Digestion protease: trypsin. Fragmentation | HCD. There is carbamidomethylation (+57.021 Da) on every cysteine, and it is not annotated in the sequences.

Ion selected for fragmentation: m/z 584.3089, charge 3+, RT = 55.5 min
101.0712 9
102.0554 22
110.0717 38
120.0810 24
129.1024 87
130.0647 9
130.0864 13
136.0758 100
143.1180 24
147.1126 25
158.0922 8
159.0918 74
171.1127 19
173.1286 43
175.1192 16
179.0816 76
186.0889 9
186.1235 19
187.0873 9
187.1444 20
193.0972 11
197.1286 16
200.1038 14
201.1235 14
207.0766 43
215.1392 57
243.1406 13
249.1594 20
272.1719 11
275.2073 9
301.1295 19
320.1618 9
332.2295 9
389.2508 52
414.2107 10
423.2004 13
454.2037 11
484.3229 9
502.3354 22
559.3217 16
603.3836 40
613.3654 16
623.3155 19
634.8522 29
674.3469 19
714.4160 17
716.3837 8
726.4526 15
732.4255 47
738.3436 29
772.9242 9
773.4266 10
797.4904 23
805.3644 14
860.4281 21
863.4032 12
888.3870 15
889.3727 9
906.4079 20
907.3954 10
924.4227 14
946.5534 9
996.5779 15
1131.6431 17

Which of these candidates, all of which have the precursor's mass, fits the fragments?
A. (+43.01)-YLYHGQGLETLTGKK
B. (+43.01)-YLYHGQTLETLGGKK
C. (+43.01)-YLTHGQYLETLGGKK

Candidate B: (+43.01)-YLYHGQTLETLGGKK.

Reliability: very strong
Interpreted peaks:
101.07: Imm-Q
102.06: Imm-E
110.07: Imm-H
129.10: y_1-H2O+
130.09: y_1-NH3+
136.08: Imm-Y
143.12: LG-CO internal
147.11: y_1+
158.09: GQ-CO internal
171.11: LG internal
179.08: a_1+
186.09: GQ internal
186.12: GK internal
187.14: TL-CO internal
197.13: TL-H2O internal
207.08: b_1+
215.14: TL internal
275.21: y_2+
301.13: YH internal
320.16: b_2+
332.23: y_3+
389.25: y_4+
414.21: LYH internal
502.34: y_5+
603.38: y_6+
634.85: y_12++
714.42: y_7-H2O+
716.38: y_13++
732.43: y_7+
772.92: y_14++
773.43: y_14++ M+1
805.36: b_6+
906.41: b_7+
946.55: y_9+
1131.64: y_11+